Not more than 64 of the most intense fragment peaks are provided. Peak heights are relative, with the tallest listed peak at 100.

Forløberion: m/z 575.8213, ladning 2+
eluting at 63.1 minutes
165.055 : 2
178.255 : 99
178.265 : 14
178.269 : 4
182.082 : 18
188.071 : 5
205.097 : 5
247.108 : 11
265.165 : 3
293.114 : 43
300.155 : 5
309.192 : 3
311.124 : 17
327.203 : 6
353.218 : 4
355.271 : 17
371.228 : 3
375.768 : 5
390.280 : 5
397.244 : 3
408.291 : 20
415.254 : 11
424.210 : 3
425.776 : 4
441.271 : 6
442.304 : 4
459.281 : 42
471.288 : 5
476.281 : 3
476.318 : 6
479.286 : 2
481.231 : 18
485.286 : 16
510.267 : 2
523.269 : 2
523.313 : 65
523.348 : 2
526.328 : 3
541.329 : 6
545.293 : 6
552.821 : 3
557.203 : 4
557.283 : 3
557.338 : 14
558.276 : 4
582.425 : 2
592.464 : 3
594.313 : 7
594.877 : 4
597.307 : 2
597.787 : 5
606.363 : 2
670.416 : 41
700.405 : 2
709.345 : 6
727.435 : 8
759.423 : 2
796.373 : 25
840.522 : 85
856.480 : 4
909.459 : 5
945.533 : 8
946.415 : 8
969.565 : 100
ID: KILSDIGLEY
Confidence: secure, 99%
Close rivals: nothing close
Monoisotopic mass: 1149.6281 Da | Precursor mass error: -0.1 ppm | Bond coverage: 8 of 9 | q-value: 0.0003 | Protein: Activity-dependent neuroprotector homeobox protein (ADNP, Q9H2P0) | Protein's organism: Homo sapiens | Order not fixed by the main ion series: K1-I2
Peak identities: 969.565 is b9; 840.522 is b8; 293.114 is y2-18; 670.416 is b6; 796.373 is y7; 182.082 is y1; 481.231 is y4; 311.124 is y2; 355.271 is b3; 485.286 is b9^2+; 727.435 is b7; 594.313 is y5; 709.345 is y6; 909.459 is y8; 300.155 is int. GLE; 442.304 is b4; 476.281 is b9-18^2+; 424.210 is y3

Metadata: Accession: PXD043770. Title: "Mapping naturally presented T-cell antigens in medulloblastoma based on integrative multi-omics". The sample derives from Homo sapiens. Recorded for this sample: material: brain tumor tissue; clinical group: medulloblastoma; extract: HLA class I immunoprecipitation (W6/32). Note that the peptides were measured with no protease digestion. Mass spectrometer Orbitrap Fusion Lumos, fragmentation CID.